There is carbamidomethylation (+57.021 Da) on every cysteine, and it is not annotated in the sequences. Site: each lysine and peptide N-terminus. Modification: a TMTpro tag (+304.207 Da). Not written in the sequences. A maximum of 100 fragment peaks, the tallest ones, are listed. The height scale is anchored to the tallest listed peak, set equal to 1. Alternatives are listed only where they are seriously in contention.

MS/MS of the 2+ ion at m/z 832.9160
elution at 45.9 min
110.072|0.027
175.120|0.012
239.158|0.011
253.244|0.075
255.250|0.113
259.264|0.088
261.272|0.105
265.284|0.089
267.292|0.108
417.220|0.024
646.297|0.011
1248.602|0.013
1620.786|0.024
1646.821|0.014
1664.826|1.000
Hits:
#1 TTHFVEGGDAGNR (confidence 0.90)
Formula: C64[13C]7H110N20[15N]2O24 | Explained intensity: 63% | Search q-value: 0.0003 | Precursor neutral mass: 1663.817 Da | Residues the ladder does not order: T1-E6, G7-D9, A10-N12
Annotation: precursor (1664.83) | immonium H (110.07) | y4 (417.22) | b9 (1248.60) | y1 (175.12) | y7 (646.30)

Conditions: The sample was obtained from Cricetulus griseus. enzyme=trypsin. The mass spectrometer used for acquisition was timsTOF Pro.